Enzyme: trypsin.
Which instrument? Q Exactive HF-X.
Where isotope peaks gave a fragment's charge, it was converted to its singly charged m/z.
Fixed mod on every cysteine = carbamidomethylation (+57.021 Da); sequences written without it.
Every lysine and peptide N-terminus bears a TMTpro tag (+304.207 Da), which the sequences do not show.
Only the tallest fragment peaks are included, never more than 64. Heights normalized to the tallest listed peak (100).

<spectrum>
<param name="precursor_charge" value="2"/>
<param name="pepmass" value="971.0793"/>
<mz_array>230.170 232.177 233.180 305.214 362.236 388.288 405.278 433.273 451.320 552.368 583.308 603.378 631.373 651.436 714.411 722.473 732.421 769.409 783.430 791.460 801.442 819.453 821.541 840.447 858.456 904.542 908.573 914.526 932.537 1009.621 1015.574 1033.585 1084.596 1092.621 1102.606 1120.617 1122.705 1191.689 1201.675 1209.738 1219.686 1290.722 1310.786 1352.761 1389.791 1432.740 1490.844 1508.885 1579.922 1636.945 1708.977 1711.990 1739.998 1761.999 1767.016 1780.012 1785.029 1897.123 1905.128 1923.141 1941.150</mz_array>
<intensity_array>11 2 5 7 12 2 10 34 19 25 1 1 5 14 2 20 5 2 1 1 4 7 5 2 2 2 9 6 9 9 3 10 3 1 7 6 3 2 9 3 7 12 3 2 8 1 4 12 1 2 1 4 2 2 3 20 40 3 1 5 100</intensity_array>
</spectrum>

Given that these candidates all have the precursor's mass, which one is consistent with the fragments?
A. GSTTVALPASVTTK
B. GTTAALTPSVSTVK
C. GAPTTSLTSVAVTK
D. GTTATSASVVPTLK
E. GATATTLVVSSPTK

Answer: C

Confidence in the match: confident
Annotated peaks: whole tag (305.214) | b1 (362.236) | a2 (405.278) | b2 (433.273) | y1 (451.320) | y2 (552.368) | a4 (603.378) | b4 (631.373) | y3 (651.436) | b5-H2O (714.411) | y4 (722.473) | b5 (732.421) | a6 (791.460) | b6-H2O (801.442) | b6 (819.453) | y5 (821.541) | a7 (904.542) | y6 (908.573) | b7-H2O (914.526) | b7 (932.537) | y7 (1009.621) | b8-H2O (1015.574) | b8 (1033.585) | a9 (1092.621) | b9-H2O (1102.606) | b9 (1120.617) | y8 (1122.705) | a10 (1191.689) | b10-H2O (1201.675) | y9 (1209.738) | b10 (1219.686) | b11 (1290.722) | y10 (1310.786) | b12 (1389.791) | b13 (1490.844) | y12 (1508.885) | y13 (1579.922) | parent (1941.150)